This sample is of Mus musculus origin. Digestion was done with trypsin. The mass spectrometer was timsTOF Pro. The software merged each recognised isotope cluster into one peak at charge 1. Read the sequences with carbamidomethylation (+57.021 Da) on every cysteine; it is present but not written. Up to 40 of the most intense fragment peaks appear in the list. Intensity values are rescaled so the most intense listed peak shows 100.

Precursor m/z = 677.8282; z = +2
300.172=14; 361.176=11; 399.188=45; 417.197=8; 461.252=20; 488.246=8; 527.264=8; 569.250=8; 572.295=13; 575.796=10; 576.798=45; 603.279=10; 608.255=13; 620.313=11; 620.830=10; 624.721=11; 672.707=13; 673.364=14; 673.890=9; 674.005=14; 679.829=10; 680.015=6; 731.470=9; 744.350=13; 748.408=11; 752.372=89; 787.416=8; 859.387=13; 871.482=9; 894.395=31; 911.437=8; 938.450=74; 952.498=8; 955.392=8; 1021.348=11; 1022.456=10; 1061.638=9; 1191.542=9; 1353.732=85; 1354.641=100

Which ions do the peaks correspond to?
1354.641	precursor
752.372	y5
938.450	y6
399.188	b3-H2O
576.798	y7++
894.395	b6
461.252	y3
620.313	y8++
603.279	b4
1022.456	b7
417.197	b3
488.246	int SK(+86.04)W

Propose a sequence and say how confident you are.
  DSK(+86.04)WYQQWK - high, 90%

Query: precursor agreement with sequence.
Theoretical m/z = 677.8250, thus error = +4.8 ppm.

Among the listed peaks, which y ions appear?
y3, y5, y6, y7 and y8.

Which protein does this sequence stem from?
Mitochondrial import inner membrane translocase subunit TIM44 (Timm44, O35857), residues 238 to 246.

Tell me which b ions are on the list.
b3, b4, b6 and b7.